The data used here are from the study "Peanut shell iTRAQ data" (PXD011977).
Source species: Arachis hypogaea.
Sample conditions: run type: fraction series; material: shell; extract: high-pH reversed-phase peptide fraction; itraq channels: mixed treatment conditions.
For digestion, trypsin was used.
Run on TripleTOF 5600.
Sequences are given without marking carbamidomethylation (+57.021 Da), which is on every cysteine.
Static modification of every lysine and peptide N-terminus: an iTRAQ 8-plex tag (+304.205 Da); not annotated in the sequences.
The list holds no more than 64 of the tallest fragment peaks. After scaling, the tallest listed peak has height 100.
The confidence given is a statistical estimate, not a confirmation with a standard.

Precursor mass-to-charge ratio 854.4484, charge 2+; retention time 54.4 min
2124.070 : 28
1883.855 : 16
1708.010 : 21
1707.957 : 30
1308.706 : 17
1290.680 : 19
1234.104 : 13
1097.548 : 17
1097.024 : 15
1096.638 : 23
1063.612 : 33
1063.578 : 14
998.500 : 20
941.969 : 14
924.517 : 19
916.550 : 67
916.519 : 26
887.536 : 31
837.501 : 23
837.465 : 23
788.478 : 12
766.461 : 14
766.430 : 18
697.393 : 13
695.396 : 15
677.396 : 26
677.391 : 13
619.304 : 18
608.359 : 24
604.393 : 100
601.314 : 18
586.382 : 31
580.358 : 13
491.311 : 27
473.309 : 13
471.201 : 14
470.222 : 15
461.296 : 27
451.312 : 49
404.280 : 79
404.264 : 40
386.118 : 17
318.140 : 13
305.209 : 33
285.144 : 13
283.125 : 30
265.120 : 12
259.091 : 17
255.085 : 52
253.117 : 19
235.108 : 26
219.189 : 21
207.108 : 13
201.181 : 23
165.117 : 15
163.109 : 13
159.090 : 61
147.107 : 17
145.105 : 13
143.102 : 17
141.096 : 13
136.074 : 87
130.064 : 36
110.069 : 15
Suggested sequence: VSLPSQFSSAFSF, near certain, 99%
Elemental formula: C73[13C]7H118N17[15N]O23
Calculated monoisotopic mass: 1706.8822 Da
Precursor mass error: +0.0 ppm
Matched intensity: 29%
Interpreted peaks: y(2)-18 (235.108) | y(2) (253.117) | tag ion (305.209) | b(1) (404.280) | b(2)-18 (473.309) | b(2) (491.311) | b(3)-18 (586.382) | b(3) (604.393) | b(5) (788.478) | b(6) (916.550) | b(7) (1063.612) | b(10)-18 (1290.680) | b(10) (1308.706)